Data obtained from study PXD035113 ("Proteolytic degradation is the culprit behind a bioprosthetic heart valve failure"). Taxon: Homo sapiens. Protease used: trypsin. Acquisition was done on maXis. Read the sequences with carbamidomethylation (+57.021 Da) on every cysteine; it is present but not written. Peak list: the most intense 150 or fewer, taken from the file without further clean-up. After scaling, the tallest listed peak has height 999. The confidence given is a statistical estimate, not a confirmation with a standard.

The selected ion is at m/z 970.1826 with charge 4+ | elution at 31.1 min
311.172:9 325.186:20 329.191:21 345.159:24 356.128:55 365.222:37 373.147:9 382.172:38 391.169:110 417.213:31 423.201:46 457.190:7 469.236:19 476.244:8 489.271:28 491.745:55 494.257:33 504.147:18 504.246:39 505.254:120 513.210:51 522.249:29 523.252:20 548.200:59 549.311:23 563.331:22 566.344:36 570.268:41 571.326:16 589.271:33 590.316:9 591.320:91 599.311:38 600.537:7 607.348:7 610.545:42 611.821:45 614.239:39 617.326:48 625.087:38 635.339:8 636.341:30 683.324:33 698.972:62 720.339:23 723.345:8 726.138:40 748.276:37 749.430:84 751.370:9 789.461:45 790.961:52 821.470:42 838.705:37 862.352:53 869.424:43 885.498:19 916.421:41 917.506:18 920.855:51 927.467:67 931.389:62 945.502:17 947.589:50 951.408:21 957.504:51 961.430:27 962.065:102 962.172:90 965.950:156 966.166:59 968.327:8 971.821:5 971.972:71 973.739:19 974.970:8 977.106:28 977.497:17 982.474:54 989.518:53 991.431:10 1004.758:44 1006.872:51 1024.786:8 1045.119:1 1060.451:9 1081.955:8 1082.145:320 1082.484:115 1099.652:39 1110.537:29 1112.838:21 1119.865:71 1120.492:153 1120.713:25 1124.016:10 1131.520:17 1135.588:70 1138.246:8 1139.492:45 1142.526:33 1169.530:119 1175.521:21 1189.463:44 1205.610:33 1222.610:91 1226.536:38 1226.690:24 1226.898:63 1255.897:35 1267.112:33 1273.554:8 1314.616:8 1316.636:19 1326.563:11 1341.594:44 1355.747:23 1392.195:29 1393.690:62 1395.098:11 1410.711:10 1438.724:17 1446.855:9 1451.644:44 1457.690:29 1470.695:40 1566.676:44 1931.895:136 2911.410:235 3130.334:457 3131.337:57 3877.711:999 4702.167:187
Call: LSSSFIITQNMFCAGYDTKQEDACQGDSGGPHVTR, tentative
Identified fragments: 491.745 y(10)++, 494.257 a(5), 504.246 b(5)-H2O, 522.249 b(5), 523.252 b(5) iso1, 607.348 a(6), 617.326 b(6)-H2O, 635.339 b(6), 982.474 y(10), 1110.537 y(11), 1139.492 y(21)++, 1205.610 b(11)-NH3, 1222.610 b(11), 1226.536 y(33)+++, 1341.594 y(13), 3130.334 y(28), 3131.337 y(28) iso1, 3877.711 precursor